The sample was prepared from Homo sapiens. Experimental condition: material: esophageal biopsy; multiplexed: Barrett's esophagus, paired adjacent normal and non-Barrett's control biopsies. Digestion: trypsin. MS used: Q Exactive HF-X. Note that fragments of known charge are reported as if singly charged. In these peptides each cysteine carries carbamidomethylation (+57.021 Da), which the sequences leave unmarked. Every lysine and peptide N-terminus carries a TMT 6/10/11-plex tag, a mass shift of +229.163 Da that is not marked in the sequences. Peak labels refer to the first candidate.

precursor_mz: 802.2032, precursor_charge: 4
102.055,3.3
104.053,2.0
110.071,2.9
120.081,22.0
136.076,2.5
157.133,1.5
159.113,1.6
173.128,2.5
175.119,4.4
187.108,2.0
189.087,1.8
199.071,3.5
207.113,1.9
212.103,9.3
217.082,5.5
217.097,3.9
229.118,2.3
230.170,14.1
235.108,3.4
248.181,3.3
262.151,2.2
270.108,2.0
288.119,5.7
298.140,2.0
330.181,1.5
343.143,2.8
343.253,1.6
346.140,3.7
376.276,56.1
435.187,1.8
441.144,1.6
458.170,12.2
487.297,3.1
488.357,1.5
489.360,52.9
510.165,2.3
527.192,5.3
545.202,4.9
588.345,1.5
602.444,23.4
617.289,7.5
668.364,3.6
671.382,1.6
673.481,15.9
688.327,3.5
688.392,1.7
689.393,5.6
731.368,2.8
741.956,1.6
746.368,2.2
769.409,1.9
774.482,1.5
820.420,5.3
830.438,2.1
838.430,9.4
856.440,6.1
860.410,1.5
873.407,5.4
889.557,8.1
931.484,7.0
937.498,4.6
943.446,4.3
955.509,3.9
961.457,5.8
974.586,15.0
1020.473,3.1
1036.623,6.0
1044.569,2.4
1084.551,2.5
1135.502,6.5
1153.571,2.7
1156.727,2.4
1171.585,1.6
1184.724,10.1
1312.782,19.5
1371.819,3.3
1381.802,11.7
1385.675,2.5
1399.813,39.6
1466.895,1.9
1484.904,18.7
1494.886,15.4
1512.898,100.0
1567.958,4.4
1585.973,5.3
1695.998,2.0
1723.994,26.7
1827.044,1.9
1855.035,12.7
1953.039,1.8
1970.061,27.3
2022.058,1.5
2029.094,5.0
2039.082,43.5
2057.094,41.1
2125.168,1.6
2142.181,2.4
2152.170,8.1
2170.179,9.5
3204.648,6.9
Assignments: b9 = 1512.898, y1 = 376.276, y2 = 489.360, b14-H2O = 2039.082, b14 = 2057.094, b8 = 1399.813, b13 = 1970.061, b11 = 1723.994, y3 = 602.444, Imm-F = 120.081, b7 = 1312.782, a9 = 1484.904, y4 = 673.481, b9-H2O = 1494.886, b4 = 974.586, cleaved tag = 230.170, b12 = 1855.035, PNMD internal = 458.170, b8-H2O = 1381.802, b6 = 1184.724, b15 = 2170.179, PN internal = 212.103, y6 = 889.557, b15-H2O = 2152.170, y7 = 1036.623, SEA internal = 288.119, SE internal = 217.082, a14 = 2029.094, PNMDS internal = 545.202, FS-H2O internal = 217.097, SE-H2O internal = 199.071, FS internal = 235.108, Imm-E = 102.055, a8 = 1371.819, PNM internal = 343.143, a6 = 1156.727, a15 = 2142.181, a11 = 1695.998, Imm-M = 104.053, SEA-H2O internal = 270.108, a12 = 1827.044, FS-CO internal = 207.113, b13-NH3 = 1953.039, FSEA internal = 435.187, SE-CO internal = 189.087, b1 = 343.253
Leading candidate: LCNKPIQSLPNMDSIFSEALLK
P(correct): 99%
Elemental formula: C135[13C]12H244N31[15N]3O40S2
Matched intensity: 79%
Bond coverage: 16 of 21
Protein: Peroxisomal bifunctional enzyme (EHHADH, Q08426)
Order not fixed by the main ion series: C2-K4, P5-I6, P10-N11, S17-E18